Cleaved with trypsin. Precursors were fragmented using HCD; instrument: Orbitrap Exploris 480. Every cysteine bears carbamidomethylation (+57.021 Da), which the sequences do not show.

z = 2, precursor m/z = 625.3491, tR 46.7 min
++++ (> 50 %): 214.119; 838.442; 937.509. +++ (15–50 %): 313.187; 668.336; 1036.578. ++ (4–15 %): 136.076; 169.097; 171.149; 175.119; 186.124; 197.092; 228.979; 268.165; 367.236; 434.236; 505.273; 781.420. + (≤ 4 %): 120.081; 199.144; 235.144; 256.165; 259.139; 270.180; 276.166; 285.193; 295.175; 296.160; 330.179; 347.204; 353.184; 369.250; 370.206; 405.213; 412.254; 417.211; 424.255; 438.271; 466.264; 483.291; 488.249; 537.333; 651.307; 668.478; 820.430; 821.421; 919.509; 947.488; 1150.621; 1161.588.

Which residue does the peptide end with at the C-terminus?
R, that is, arginine.

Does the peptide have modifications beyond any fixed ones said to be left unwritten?
No, there is none to report.

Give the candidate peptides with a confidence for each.
VNVVGIYASATR (0.99)

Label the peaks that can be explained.
175.119 [y1], 276.166 [y2], 347.204 [y3], 434.236 [y4], 505.273 [y5], 668.336 [y6], 781.420 [y7], 838.442 [y8], 937.509 [y9], 1036.578 [y10], 1150.621 [y11], 214.119 [b2], 313.187 [b3], 412.254 [b4], 259.139 [y2-NH3], 330.179 [y3-NH3], 417.211 [y4-NH3], 488.249 [y5-NH3], 651.307 [y6-NH3], 820.430 [y8-H2O], 821.421 [y8-NH3], 197.092 [b2-NH3], 295.175 [b3-H2O], 296.160 [b3-NH3], 186.124 [a2], 285.193 [a3], 171.149 [internal VV-CO], 199.144 [internal VV], 256.165 [internal VVG], 270.180 [internal VGI], 369.250 [internal VVGI], 370.206 [internal NVVG], 405.213 [internal GIYA], 136.076 [Imm-Y]

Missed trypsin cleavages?
None were missed.